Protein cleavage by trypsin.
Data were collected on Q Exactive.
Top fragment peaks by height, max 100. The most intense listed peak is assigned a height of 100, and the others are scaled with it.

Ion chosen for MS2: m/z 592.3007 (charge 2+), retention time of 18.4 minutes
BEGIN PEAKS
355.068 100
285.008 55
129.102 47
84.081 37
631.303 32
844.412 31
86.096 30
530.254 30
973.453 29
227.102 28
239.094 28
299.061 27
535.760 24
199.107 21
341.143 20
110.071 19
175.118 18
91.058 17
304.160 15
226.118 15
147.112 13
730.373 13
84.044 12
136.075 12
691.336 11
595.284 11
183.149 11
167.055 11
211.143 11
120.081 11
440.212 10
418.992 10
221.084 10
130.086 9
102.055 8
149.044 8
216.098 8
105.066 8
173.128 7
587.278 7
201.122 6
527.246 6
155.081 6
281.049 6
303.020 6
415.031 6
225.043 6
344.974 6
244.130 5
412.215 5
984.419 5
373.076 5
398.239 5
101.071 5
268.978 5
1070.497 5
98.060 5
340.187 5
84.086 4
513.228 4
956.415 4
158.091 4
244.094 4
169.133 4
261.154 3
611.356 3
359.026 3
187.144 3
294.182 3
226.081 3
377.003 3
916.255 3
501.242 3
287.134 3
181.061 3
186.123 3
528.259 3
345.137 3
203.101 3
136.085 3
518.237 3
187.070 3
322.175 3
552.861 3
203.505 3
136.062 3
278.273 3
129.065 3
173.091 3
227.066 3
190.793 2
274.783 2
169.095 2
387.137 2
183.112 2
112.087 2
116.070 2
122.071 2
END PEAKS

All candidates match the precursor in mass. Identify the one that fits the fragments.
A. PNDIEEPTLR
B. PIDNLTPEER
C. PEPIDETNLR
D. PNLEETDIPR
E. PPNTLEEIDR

B

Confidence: 95%
Assigned peaks:
* 175.118 = y1
* 304.160 = y2
* 530.254 = y4
* 631.303 = y5
* 973.453 = y8
* 211.143 = b2
* 440.212 = b4
* 158.091 = y1-17
* 287.134 = y2-17
* 513.228 = y4-17
* 183.149 = a2
* 412.215 = a4
* 84.044 = imm. E-18
* 86.096 = imm. L/I
* 102.055 = imm. E
* 112.087 = imm. R-17